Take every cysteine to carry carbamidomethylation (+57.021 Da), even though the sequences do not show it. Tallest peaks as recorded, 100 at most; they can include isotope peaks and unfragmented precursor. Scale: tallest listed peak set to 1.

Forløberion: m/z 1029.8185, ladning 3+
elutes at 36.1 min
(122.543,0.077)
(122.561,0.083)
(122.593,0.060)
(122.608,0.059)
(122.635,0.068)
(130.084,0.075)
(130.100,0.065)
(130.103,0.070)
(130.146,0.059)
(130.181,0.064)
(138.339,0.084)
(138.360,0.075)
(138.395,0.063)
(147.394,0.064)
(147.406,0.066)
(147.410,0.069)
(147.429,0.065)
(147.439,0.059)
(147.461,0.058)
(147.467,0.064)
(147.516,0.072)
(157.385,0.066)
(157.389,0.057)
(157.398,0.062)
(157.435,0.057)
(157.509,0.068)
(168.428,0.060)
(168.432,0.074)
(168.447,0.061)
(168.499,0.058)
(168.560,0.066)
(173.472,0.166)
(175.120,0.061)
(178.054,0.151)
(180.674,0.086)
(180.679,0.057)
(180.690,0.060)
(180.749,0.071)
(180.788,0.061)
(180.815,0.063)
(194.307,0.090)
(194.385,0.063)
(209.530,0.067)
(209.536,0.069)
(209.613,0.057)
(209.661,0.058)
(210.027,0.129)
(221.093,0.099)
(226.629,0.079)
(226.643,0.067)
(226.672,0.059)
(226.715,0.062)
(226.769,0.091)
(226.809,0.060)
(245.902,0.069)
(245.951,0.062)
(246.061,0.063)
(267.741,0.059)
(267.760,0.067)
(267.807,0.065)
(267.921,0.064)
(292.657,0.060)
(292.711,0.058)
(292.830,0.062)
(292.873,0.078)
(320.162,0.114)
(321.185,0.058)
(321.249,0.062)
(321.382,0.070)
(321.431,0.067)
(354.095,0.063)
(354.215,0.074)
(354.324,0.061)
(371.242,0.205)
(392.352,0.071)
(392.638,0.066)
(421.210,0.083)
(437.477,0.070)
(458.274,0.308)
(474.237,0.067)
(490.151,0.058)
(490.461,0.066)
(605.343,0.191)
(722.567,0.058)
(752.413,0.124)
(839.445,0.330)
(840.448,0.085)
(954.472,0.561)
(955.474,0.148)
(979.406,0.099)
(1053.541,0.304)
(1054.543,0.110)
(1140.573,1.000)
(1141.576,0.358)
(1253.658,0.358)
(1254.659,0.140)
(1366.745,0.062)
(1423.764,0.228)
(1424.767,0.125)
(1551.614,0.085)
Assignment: GYVTADENEAEDQEIGLISVDSFFSPVR 0.99
Mods: none; Matched intensity: 51%; Bond coverage: 17 of 27; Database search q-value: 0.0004; Measured neutral mass: 3086.434 Da; Order not shown by the fragments: G1-Y2, A5-E9, A10-E14, P26-V27
Marked peaks: 175.120 = y1, 221.093 = b2, 320.162 = b3, 354.215 = y3-17, 371.242 = y3, 421.210 = b4, 458.274 = y4, 474.237 = b5-18, 605.343 = y5, 752.413 = y6, 839.445 = y7, 840.448 = y7 isotope, 954.472 = y8, 955.474 = y8 isotope, 979.406 = b9, 1053.541 = y9, 1054.543 = y9 isotope, 1140.573 = y10, 1141.576 = y10 isotope, 1253.658 = y11, 1254.659 = y11 isotope, 1366.745 = y12, 1423.764 = y13, 1424.767 = y13 isotope, 1551.614 = b14

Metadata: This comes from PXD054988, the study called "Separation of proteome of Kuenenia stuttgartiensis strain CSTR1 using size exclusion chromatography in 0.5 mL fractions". The sample material stems from Candidatus Kuenenia stuttgartensis. Sample details: run type: fraction series; strain: CSTR1; material: cell extract; extract: size exclusion fraction F4 (0.5 mL); fraction: F4. Proteolysis was carried out with trypsin. Measured on Orbitrap Fusion (HCD).